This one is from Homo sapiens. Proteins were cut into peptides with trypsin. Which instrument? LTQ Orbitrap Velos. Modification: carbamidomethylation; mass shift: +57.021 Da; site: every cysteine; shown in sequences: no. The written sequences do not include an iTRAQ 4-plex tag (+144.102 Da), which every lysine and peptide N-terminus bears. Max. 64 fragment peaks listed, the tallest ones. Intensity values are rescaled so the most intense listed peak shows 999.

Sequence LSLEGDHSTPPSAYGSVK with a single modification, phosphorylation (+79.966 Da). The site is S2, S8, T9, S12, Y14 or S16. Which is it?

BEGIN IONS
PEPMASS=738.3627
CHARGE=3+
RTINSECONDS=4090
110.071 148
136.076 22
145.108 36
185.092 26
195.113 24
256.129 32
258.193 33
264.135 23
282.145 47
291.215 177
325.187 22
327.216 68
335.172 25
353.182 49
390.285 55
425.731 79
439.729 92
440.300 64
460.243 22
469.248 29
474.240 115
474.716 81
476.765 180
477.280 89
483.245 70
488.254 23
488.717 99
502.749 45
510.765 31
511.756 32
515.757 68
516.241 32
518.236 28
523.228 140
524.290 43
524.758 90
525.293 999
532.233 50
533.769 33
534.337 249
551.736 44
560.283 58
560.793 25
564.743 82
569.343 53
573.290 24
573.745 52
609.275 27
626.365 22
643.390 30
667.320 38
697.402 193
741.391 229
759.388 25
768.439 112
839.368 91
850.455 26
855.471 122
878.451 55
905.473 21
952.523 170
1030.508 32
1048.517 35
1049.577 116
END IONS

The site of modification is S2; the peptide is LS[Phospho]LEGDHSTPPSAYGSVK. Supporting ion data: b7^2 at 488.717, b4 at 667.320 and b6 at 839.368. Fit: S2, not S8. b7^2 at 488.717, b8^2 at 532.233 and b6 at 839.368 can be explained by S2 but not by T9. Putting the modification on S2 matches y8^2 at 476.765, y9^2 at 525.293 and y8 at 952.523; putting it on S12 does not.

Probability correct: 99%
What each peak is:
- 110.071: immonium H
- 136.076: immonium Y
- 145.108: cleaved tag
- 185.092: PS internal
- 195.113: PP internal
- 256.129: PSA internal
- 258.193: b1
- 264.135: PPS-H2O internal
- 282.145: PPS internal
- 291.215: y1
- 327.216: b2-H3PO4
- 353.182: PPSA internal
- 390.285: y2
- 439.729: b7-H3PO4^2
- 440.300: b3-H3PO4
- 476.765: y8^2
- 483.245: b8-H3PO4^2
- 488.717: b7^2
- 516.241: PPSAY internal
- 523.228: b8-H2O^2
- 525.293: y9^2
- 532.233: b8^2
- 533.769: b9-H3PO4^2
- 534.337: y4
- 569.343: b4-H3PO4
- 626.365: b5-H3PO4
- 667.320: b4
- 697.402: y5
- 741.391: b6-H3PO4
- 768.439: y6
- 839.368: b6
- 855.471: y7
- 878.451: b7-H3PO4
- 952.523: y8
- 1049.577: y9